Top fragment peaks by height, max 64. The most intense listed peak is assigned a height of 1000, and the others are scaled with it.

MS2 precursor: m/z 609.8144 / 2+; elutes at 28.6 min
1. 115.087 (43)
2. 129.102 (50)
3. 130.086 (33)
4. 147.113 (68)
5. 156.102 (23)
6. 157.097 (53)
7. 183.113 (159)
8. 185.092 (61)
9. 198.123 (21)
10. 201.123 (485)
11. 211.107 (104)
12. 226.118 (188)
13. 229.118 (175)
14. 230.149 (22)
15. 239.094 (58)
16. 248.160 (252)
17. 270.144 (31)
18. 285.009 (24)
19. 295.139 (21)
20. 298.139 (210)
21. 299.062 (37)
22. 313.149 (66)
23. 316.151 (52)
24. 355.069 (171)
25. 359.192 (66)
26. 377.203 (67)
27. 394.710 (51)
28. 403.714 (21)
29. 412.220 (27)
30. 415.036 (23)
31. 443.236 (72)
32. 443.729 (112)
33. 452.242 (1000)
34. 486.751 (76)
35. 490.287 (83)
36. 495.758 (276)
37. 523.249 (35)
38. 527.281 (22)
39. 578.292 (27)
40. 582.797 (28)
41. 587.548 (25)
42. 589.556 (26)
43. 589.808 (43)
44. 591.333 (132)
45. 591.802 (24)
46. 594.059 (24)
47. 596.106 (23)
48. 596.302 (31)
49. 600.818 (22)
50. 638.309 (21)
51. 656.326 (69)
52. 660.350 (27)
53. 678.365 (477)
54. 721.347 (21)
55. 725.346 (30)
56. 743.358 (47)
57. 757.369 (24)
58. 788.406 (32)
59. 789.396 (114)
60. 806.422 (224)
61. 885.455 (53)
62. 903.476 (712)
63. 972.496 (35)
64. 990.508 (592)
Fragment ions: 129.102 y1-H2O, 130.086 y1-NH3, 147.113 y1, 157.097 internal SP-CO, 185.092 internal SP, 198.123 internal PQ-CO, 201.123 a2, 211.107 b2-H2O, 226.118 internal PQ, 229.118 b2, 230.149 y2-H2O, 248.160 y2, 295.139 internal SPQ-H2O, 298.139 b3-H2O, 313.149 internal SPQ, 316.151 b3, 359.192 y3-H2O, 377.203 y3, 394.710 y7-H2O++, 403.714 y7++, 412.220 internal VSPQ, 443.236 y8-H2O++, 443.729 y8-NH3++, 452.242 y8++, 486.751 y9-H2O++, 490.287 y4, 495.758 y9++, 523.249 b5-H2O, 527.281 internal PQSTL, 591.333 y5, 656.326 internal PQSTLE, 660.350 y6-H2O, 678.365 y6, 788.406 y7-H2O, 789.396 y7-NH3, 806.422 y7, 903.476 y8, 972.496 y9-H2O, 990.508 y9
Peptide candidates:
1. EVSPQSTLETK [0.99]
Modifications: none; Molecular formula: C51H87N13O21; Intensity explained: 86%; Species: Homo sapiens; Residues whose order the peaks leave open: E1-V2

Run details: Taxonomy: Homo sapiens. The data were collected using HCD fragmentation.